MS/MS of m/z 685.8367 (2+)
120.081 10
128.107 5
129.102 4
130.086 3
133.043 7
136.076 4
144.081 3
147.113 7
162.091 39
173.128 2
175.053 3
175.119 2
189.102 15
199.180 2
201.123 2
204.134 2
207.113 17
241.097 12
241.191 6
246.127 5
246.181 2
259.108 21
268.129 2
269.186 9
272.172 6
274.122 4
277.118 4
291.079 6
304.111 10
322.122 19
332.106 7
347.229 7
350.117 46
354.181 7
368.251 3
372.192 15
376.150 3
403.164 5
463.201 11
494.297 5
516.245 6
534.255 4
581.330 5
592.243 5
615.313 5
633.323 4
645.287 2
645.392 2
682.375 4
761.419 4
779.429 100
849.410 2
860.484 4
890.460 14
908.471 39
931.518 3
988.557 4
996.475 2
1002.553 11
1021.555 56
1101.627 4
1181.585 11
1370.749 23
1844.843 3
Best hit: [Acetyl]-FC[Carbamidomethyl]LEPTSFTVK
Conf.: 0.85
Modifications: acetylation on the N-terminus and carbamidomethylation on C2 | Formula: C63H95N13O19S | Precursor mass error: +0.0 ppm | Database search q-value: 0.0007
Marked peaks: immonium F (120.081), y1-18 (129.102), y1-17 (130.086), immonium C(cam) (133.043), y1 (147.113), a1 (162.091), int TV-28 (173.128), int TV (201.123), int C[Carbamidomethyl]L-28 (246.127), y2 (246.181), int C[Carbamidomethyl]L (274.122), a2 (322.122), b2-18 (332.106), y3 (347.229), b2 (350.117), int C[Carbamidomethyl]LE (403.164), b3 (463.201), y4 (494.297), int PTSFT (534.255), y5 (581.330), b4 (592.243), int PTSFTV (633.323), y6 (682.375), y7-18 (761.419), y7 (779.429), y8-18 (890.460), y8 (908.471), y9 (1021.555), y10 (1181.585)

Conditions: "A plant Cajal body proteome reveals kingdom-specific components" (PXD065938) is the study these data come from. Taxon: Nicotiana benthamiana. Protease for the digest: trypsin. Fragment peaks have been charge-reduced to 1+ wherever their charge could be determined.